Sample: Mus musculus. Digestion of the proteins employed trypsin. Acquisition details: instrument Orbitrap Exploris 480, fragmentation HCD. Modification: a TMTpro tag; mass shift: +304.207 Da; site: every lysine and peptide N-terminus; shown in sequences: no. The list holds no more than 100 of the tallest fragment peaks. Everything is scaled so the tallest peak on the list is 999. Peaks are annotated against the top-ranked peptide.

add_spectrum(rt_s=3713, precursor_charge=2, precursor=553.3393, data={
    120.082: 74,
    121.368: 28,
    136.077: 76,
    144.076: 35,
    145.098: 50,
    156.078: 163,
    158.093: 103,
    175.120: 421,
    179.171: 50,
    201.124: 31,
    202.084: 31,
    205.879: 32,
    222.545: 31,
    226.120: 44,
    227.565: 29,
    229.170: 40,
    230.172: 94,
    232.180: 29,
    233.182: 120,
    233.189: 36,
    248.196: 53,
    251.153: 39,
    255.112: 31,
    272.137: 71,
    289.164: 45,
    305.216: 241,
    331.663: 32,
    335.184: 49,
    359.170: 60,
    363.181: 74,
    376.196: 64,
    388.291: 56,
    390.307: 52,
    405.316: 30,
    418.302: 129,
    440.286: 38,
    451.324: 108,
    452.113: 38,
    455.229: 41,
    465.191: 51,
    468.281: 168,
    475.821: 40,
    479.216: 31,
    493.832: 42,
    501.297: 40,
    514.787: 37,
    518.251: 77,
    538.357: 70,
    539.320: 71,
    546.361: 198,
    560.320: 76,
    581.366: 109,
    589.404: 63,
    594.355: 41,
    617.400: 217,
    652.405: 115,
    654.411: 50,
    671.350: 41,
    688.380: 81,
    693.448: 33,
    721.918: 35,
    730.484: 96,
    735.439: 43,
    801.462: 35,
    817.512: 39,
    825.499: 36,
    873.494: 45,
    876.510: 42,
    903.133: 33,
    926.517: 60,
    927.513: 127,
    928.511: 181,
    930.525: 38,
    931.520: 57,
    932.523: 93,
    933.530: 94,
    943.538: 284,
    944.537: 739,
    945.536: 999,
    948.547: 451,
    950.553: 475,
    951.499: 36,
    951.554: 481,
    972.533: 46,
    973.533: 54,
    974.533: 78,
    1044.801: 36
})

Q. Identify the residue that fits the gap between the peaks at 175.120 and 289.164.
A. gap=114.044; residue=asparagine (N); residue mass=114.043

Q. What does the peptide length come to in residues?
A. Peptide length = 7 residues.

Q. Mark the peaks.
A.
y1 +R 175.12
y2 +N 289.16
y3 +S 376.20
y5 +AL 560.32
y6 +Q 688.38
b1 +L 418.30
b2 +Q 546.36
b3 +A 617.40
b4 +L 730.48
b5 +S 817.51
y1-17 158.09
y2-17 272.14
y3-17 359.17
y6-17 671.35
a1 390.31
a3 589.40
tag ion 305.22

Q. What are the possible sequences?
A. LQALSNR - 0.99

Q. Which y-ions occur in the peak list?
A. y1, y2, y3, y5 and y6.

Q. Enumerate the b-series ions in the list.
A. b1, b2, b3, b4 and b5.